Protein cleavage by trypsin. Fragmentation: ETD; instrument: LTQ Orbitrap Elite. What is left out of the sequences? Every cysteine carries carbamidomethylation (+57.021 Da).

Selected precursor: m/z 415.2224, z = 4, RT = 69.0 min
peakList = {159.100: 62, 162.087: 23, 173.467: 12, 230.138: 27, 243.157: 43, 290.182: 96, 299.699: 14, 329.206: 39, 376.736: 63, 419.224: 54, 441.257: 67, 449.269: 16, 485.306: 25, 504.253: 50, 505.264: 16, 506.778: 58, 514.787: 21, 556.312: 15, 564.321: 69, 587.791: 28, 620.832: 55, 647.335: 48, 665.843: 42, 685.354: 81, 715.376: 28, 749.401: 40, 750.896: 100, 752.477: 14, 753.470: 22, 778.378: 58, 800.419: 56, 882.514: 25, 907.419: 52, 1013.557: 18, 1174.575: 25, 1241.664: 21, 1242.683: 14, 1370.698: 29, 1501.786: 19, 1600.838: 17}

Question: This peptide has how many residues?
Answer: Peptide length = 15 residues.

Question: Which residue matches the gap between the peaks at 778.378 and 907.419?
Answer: The gap comes to 129.041. The residue that fits is glutamate (E), residue mass 129.043.

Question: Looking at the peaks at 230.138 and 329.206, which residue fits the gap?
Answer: Gap of 99.068 observed, consistent with residue mass 99.068 for valine (V).

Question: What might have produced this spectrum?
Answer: SGKEEVMEGPLRVAR
P(correct): 0.99
Close rivals: nothing close

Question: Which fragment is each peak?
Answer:
159.100  z1
230.138  z2
329.206  z3
485.306  z4
243.157  z4^2
299.699  z5^2
376.736  z7^2
441.257  z8^2
506.778  z9^2
556.312  z10^2
620.832  z11^2
685.354  z12^2
749.401  z13^2
162.087  c2
290.182  c3
419.224  c4
647.335  c6
778.378  c7
907.419  c8
1174.575  c11
587.791  c11^2
665.843  c12^2
715.376  c13^2
750.896  c14^2
753.470  z7+H
882.514  z8+H
1013.557  z9+H
1241.664  z11+H

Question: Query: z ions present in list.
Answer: z1, z2, z3, z4, z5, z7, z8, z9, z10, z11, z12 and z13.

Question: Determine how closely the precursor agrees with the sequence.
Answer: The m/z should be 415.2227 in theory, so the error is -0.7 ppm.

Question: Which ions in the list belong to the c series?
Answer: c2, c3, c4, c6, c7, c8, c11, c12, c13 and c14.

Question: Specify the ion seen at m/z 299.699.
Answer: Peak at m/z 299.699, assigned z5^2: the last 5 residues (LRVAR), charge 2+.